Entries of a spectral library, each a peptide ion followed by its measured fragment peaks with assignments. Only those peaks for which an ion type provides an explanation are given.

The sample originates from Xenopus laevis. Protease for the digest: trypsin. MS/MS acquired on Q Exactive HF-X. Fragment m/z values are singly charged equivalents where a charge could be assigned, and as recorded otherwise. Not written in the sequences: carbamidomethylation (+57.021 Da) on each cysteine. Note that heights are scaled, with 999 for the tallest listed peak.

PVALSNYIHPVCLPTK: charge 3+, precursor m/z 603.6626
110.072	72	immonium H
129.102	999	y1-H2O
130.086	16	y1-NH3
136.076	28	immonium Y
147.113	39	y1
169.134	286	a2
197.128	94	b2
268.165	60	b3
327.203	11	y3-H2O
345.213	87	y3
357.159	25	int PVC
365.145	18	int SNY
470.242	24	int PVCL
478.228	11	int LSNY
618.328	26	y5
717.393	25	y6
745.389	13	b7
814.449	227	y7
933.495	25	y8-H2O
951.507	92	y8
1064.590	27	y9
1227.654	11	y10
1341.701	12	y11
1428.729	45	y12
1541.815	33	y13
1594.834	13	y14-H2O
1612.851	71	y14
P(correct): 99%